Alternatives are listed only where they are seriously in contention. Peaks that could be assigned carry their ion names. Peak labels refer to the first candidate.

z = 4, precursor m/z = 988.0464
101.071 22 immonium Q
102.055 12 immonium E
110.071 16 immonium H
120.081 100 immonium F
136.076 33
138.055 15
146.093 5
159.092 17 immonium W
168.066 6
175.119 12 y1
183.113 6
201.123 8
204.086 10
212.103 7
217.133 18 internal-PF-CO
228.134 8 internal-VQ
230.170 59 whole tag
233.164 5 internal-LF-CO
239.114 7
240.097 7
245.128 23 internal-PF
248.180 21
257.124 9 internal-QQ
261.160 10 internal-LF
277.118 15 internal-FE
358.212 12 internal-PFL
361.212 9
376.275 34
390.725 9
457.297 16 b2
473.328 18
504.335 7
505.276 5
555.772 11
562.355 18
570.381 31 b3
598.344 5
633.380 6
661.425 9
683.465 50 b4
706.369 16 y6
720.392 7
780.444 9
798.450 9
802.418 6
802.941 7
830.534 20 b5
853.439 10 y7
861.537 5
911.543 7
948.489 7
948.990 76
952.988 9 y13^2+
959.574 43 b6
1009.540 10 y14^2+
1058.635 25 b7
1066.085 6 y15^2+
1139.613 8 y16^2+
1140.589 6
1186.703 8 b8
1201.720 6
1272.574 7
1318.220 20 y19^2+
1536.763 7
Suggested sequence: [+229.1629]-NLLLFEVQQPFLFLLWDQQHK[+229.1629]FPVFMGR
Match confidence: 99%
Modifications: a TMT 6/10/11-plex tag on the N-terminus and a TMT 6/10/11-plex tag on K21
Chemical formula: C186[13C]8H288N42[15N]2O42S
Monoisotopic mass: 3948.1683 Da
Precursor error: -3.0 ppm
Explained intensity: 59%
Backbone bonds with an ion: 15 of 27
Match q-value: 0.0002

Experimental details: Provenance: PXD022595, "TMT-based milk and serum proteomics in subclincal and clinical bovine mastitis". The sample was prepared from Bos taurus. Sample details: material: serum. Protease: trypsin. MS used: Q Exactive.